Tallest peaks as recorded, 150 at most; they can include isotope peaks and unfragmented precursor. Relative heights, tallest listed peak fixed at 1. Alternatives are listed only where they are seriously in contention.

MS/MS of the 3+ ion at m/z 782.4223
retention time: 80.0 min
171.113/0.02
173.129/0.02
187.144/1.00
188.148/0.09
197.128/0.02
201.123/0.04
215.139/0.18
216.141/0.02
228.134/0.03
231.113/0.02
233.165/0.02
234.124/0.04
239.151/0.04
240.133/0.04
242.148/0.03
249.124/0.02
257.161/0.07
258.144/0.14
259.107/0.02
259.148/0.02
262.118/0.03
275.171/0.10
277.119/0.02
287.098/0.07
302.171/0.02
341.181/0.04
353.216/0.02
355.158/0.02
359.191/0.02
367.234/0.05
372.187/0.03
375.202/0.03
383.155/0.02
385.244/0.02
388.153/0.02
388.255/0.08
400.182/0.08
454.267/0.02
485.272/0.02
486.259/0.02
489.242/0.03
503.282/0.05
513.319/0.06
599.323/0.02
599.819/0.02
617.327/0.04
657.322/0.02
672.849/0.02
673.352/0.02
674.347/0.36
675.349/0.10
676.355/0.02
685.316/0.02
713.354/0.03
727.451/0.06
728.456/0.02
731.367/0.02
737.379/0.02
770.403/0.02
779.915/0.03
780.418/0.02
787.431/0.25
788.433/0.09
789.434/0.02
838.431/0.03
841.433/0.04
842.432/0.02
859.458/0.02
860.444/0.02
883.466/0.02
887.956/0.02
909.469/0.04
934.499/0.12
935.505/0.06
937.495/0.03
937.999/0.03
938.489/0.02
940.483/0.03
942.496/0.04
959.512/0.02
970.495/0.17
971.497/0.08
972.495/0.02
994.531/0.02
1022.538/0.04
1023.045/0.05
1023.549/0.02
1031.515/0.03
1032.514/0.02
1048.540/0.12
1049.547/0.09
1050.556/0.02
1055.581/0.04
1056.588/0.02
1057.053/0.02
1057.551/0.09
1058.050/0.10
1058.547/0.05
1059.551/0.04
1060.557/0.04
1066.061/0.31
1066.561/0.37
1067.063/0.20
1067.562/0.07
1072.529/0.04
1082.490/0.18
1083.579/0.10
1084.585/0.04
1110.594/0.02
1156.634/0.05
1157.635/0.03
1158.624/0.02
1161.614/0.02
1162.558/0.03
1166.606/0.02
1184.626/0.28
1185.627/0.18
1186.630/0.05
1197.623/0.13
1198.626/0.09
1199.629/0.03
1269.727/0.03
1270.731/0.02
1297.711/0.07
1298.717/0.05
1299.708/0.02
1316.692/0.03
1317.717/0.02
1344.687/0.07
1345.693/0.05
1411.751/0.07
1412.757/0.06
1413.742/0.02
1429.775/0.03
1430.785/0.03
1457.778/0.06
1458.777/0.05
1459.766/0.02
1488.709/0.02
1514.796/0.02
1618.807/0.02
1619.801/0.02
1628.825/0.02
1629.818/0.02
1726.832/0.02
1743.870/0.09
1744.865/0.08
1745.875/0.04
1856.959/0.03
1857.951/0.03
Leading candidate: TISGLVRPSSGEINFLGNDIQK
ID confidence: 0.99
Competing matches: none
Mods: none
Mass error: +2.7 ppm
Intensity explained: 72%
From protein: ABC transporter ATP-binding protein (IGS65_000440, A0AAX1K2H8)
Organism: Streptococcus mutans
Annotated peaks:
| m/z | ion |
|---|---|
| 171.113 | internal GL |
| 173.129 | internal IS-CO |
| 187.144 | a2 |
| 188.148 | a2 13C |
| 197.128 | b2-H2O |
| 201.123 | internal IS |
| 215.139 | b2 |
| 216.141 | b2 13C |
| 228.134 | internal IN |
| 234.124 | internal NF-CO |
| 242.148 | internal IQ |
| 257.161 | y2-H2O |
| 258.144 | y2-NH3 |
| 259.148 | y2-NH3 13C |
| 262.118 | internal NF |
| 275.171 | y2 |
| 287.098 | internal GND |
| 302.171 | b3 |
| 341.181 | b4-H2O |
| 359.191 | b4 |
| 375.202 | internal INF |
| 388.255 | y3 |
| 400.182 | internal LGND |
| 454.267 | b5-H2O |
| 485.272 | y4-H2O |
| 486.259 | y4-NH3 |
| 503.282 | y4 |
| 617.327 | y5 |
| 657.322 | y6-NH3 |
| 674.347 | y6 |
| 675.349 | y6 13C |
| 676.355 | y6 13C2 |
| 727.451 | b7 |
| 728.456 | b7 13C |
| 770.403 | y7-NH3 |
| 779.915 | b15++ |
| 780.418 | b15++ 13C |
| 787.431 | y7 |
| 788.433 | y7 13C |
| 789.434 | y7 13C2 |
| 887.956 | y16++ |
| 934.499 | y8 |
| 935.505 | y8 13C |
| 937.495 | y17++ |
| 937.999 | y17++ 13C |
| 970.495 | b19-H2O++ |
| 1022.538 | y19++ |
| 1023.045 | y19++ 13C |
| 1023.549 | y19++ 13C2 |
| 1031.515 | y9-NH3 |
| 1032.514 | y9-NH3 13C |
| 1048.540 | y9 |
| 1049.547 | y9 13C |
| 1050.556 | y9 13C2 |
| 1055.581 | b11 |
| 1056.588 | b11 13C |
| 1057.053 | y20-H2O++ |
| 1057.551 | y20-NH3++ |
| 1058.050 | y20-NH3++ 13C |
| 1058.547 | y20-NH3++ 13C2 |
| 1066.061 | y20++ |
| 1066.561 | y20++ 13C |
| 1067.063 | y20++ 13C2 |
| 1067.562 | y20++ 13C3 |
| 1156.634 | a12 |
| 1157.635 | a12 13C |
| 1166.606 | b12-H2O |
| 1184.626 | b12 |
| 1185.627 | b12 13C |
| 1186.630 | b12 13C2 |
| 1297.711 | b13 |
| 1298.717 | b13 13C |
| 1411.751 | b14 |
| 1412.757 | b14 13C |
| 1618.807 | y15 |
| 1619.801 | y15 13C |
| 1856.959 | y17-NH3 |
| 1857.951 | y17-NH3 13C |

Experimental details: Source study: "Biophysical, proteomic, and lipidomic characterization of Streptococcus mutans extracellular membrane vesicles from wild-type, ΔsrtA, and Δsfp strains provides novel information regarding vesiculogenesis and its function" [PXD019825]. organism=Streptococcus mutans serotype C. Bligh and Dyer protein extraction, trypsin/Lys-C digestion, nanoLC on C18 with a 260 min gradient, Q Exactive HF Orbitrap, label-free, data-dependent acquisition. Sample details: material: cytoplasmic membrane; medium: Terleckyj defined medium; genotype: srtA deletion. Proteolysis: trypsin. The peptides were measured on Q Exactive HF.